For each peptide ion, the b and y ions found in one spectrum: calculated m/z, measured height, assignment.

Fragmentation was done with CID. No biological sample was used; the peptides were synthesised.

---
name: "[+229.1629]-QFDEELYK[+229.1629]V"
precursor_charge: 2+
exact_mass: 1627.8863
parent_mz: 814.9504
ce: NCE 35
peak_list:
  358.229: 15  # b1+
  376.249: 1  # y4++
  475.344: 15  # y2+
  505.297: 6  # b2+
  562.805: 1  # y7++
  620.324: 83  # b3+
  638.407: 20  # y3+
  749.367: 14  # b4+
  751.492: 26  # y4+
  756.411: 100  # b8++
  878.409: 20  # b5+
  880.534: 18  # y5+
  991.493: 19  # b6+
  1009.577: 65  # y6+
  1124.604: 16  # y7+
  1154.557: 14  # b7+
  1271.672: 16  # y8+

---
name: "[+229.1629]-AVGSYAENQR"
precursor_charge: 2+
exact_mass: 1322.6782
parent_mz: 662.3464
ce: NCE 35
peak_list:
  301.207: 100  # b1+
  303.178: 17  # y2+
  309.154: 1  # y5++
  400.276: 48  # b2+
  417.220: 52  # y3+
  434.201: 3  # y7++
  457.297: 17  # b3+
  462.712: 7  # y8++
  512.246: 7  # y9++
  544.329: 30  # b4+
  546.263: 10  # y4+
  617.300: 45  # y5+
  707.393: 45  # b5+
  778.430: 47  # b6+
  780.363: 17  # y6+
  867.396: 13  # y7+
  907.472: 89  # b7+
  924.417: 89  # y8+
  1021.515: 32  # b8+
  1023.485: 79  # y9+
  1149.574: 79  # b9+

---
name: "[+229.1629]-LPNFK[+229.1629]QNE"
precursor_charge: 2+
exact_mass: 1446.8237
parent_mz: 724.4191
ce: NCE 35
peak_list:
  343.254: 43  # b1+
  529.842: 10  # b5++
  553.296: 20  # y7++
  554.350: 5  # b3+
  593.871: 14  # b6++
  650.893: 26  # b7++
  701.418: 8  # b4+
  747.420: 5  # y4+
  894.488: 5  # y5+
  1008.531: 3  # y6+
  1058.676: 2  # b5+
  1105.584: 100  # y7+

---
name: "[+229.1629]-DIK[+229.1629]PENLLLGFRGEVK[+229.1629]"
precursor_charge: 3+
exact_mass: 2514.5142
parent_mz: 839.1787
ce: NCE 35
peak_list:
  345.197: 11  # b1+
  376.276: 20  # y1+
  408.273: 3  # b3++
  458.281: 6  # b2+
  475.344: 14  # y2+
  482.793: 3  # y6++
  511.303: 3  # y7++
  578.342: 9  # b6++
  604.387: 3  # y3+
  624.387: 9  # y9++
  634.884: 14  # b7++
  661.408: 49  # y4+
  680.929: 9  # y10++
  691.426: 26  # b8++
  737.951: 26  # y11++
  747.968: 20  # b9++
  776.479: 14  # b10++
  802.472: 29  # y12++
  815.539: 31  # b3+
  817.509: 100  # y5+
  850.013: 6  # b11++
  850.998: 40  # y13++
  928.064: 9  # b12++
  956.575: 6  # b13++
  964.578: 3  # y6+
  1021.096: 20  # b14++
  1021.599: 17  # y7+
  1029.627: 23  # y14++
  1041.635: 9  # b5+
  1070.630: 14  # b15++
  1086.169: 20  # y15++
  1134.683: 9  # y8+
  1155.677: 3  # b6+
  1381.846: 3  # b8+
  1700.990: 6  # y13+